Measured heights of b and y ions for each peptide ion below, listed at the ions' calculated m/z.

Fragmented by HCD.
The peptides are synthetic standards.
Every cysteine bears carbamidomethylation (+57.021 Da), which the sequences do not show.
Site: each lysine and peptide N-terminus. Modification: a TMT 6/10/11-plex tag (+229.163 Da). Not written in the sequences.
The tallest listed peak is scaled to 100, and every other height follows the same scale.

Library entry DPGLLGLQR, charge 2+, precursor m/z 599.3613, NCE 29
175.1190 14 y1
345.1971 84 b1
473.2831 3 y4
499.2714 1 b3
586.3671 2 y5
612.3555 10 b4
725.4395 9 b5
782.4610 12 b6
853.5254 100 y8
895.5450 11 b7
1023.6036 11 b8

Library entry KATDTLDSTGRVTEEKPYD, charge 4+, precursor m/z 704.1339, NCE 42
134.0448 4 y1
294.2177 20 b1²⁺
297.1081 22 y2
329.7362 8 b2²⁺
380.2601 10 b3²⁺
394.1609 27 y3
437.7736 100 b4²⁺
488.2974 29 b5²⁺
535.6384 5 b11³⁺
544.8394 14 b6²⁺
587.4281 13 b1
602.3529 60 b7²⁺
645.3580 7 b14³⁺
645.8689 14 b8²⁺
658.4652 3 b2
688.3722 6 b15³⁺
696.3928 3 b9²⁺
711.8749 3 y10²⁺
724.9035 5 b10²⁺
751.4188 14 y4
805.9148 21 y12²⁺
863.4283 4 y13²⁺
874.5399 11 b4
880.4614 8 y5
919.9703 4 y14²⁺
967.5334 3 b14²⁺
970.4941 5 y15²⁺
1009.5040 4 y6
1032.0547 5 b15²⁺
1110.5516 5 y7
1203.6985 7 b7
1209.6200 5 y8

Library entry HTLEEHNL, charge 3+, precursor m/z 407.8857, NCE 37
132.1019 7 y1
184.1182 32 b1²⁺
234.6420 19 b2²⁺
246.1448 7 y2
291.1841 8 b3²⁺
355.7054 25 b4²⁺
367.2291 100 b1
383.2037 13 y3
420.2267 13 b5²⁺
468.2768 54 b2
488.7561 6 b6²⁺
512.2463 3 y4
581.3608 17 b3
641.2889 5 y5
710.4034 37 b4
754.3730 1 y6
839.4460 35 b5

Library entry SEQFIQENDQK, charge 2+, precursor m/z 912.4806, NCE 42
317.2022 54 b1
376.2757 44 y1
446.2448 84 b2
504.3343 60 y2
574.3034 100 b3
619.3613 8 y3
721.3718 58 b4
733.4042 10 y4
834.4559 18 b5
862.4468 6 y5
962.5145 9 b6
990.5054 4 y6
1091.5570 3 b7
1103.5895 3 y7
1205.6000 1 b8
1250.6578 1 y8
1320.6270 3 b9

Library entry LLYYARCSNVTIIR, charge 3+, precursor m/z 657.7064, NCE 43
175.1190 100 y1
288.2030 11 y2
301.2052 28 y5²⁺
343.2543 83 b1
401.2871 10 y3
456.3383 57 b2
502.3347 14 y4
601.4032 8 y5
619.4017 45 b3
628.8366 5 b8²⁺
676.8588 2 y11²⁺
685.8580 27 b9²⁺
715.4461 5 y6
735.3923 7 b10²⁺
782.4650 16 b4
785.9161 9 b11²⁺
802.4781 10 y7
814.9325 3 y13²⁺
853.5021 8 b5
962.5088 11 y8

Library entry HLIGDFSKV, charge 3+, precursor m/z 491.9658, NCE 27
118.0863 5 y1
184.1182 1 b1²⁺
240.6602 11 b2²⁺
297.2023 16 b3²⁺
325.7130 14 b4²⁺
355.2259 7 y4²⁺
367.2291 31 b1
383.2265 100 b5²⁺
456.7607 21 b6²⁺
475.3441 46 y2
480.3132 66 b2
500.2767 18 b7²⁺
562.3762 72 y3
593.3973 18 b3
650.4187 8 b4
678.9056 4 b8²⁺
709.4446 20 y4
765.4457 37 b5
824.4716 9 y5
881.4930 41 y6
912.5141 3 b6

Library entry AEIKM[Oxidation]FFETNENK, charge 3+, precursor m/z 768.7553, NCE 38
301.2073 53 b1
376.2757 71 y1
430.2499 100 b2
450.7996 59 b4²⁺
490.3187 82 y2
524.3173 18 b5²⁺
543.3340 41 b3
597.8515 18 b6²⁺
619.3613 35 y3
671.3857 12 b7²⁺
733.4042 53 y4
735.9070 18 b8²⁺
834.4518 59 y5
900.5919 12 b4
963.4944 41 y6
1110.5629 24 y7
1194.6957 6 b6
1257.6312 12 y8

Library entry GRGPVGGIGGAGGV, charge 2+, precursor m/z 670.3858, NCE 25
118.0863 7 y1
175.1077 8 y2
232.1292 19 y3
303.1663 6 y4
360.1878 13 y5
417.2092 26 y6
443.2928 17 b2
462.2849 21 b8²⁺
490.7956 11 b9²⁺
500.3142 13 b3
519.3063 18 b10²⁺
554.8249 97 b11²⁺
583.3356 78 b12²⁺
587.3148 6 y8
611.8463 100 b13²⁺
644.3362 33 y9
696.4354 42 b5
810.4783 7 b7
923.5624 18 b8
1108.6425 10 b11

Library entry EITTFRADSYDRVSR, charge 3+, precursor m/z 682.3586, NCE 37
175.1190 86 y1
259.1639 16 y4²⁺
262.1510 15 y2
359.2128 35 b1
361.2194 31 y3
398.2090 5 y6²⁺
441.7250 30 y7²⁺
472.2969 11 b2
489.2845 21 b6²⁺
517.3205 31 y4
573.3445 20 b3
582.3165 100 b8²⁺
674.3922 33 b4
764.8777 57 b11²⁺
882.4428 21 y7
935.9785 44 b14²⁺